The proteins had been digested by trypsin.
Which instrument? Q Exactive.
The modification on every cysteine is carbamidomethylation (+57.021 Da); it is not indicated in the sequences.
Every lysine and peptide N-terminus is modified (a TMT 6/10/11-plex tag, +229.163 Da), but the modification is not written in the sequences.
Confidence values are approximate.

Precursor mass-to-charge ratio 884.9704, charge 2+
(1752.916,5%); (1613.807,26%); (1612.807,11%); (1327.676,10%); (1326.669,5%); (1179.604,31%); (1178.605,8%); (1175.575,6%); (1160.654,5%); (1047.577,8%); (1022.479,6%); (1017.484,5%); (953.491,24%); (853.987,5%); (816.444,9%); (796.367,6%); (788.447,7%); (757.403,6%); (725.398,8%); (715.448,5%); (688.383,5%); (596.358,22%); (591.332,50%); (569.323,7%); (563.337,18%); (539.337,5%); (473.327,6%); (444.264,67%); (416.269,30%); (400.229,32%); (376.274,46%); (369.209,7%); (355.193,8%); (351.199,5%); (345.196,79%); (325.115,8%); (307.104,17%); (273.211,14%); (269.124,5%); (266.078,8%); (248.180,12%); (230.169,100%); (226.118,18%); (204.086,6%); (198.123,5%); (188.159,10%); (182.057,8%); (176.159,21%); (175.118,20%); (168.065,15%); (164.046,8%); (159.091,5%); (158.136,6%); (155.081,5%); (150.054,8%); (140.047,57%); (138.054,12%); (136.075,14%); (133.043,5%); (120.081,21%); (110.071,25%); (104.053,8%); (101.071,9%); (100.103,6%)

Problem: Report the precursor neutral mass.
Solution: Evaluating 2 × (m/z − 1.00728) gives 1767.926 Da.

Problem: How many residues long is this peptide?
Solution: Peptide length = 11 residues.

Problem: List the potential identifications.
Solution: DVFPQPMEGYK [secure, 99%]

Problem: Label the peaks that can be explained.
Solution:
imm Q	101.07
imm M	104.05
imm F	120.08
imm Y	136.08
intact tag	230.17
b1	345.20
y1	376.27
a2	416.27
b2	444.26
y2	539.34
a3	563.34
b3	591.33
y3	596.36
b4	688.38
y4	725.40
a5	788.45
b5	816.44
y6	953.49
y8	1178.61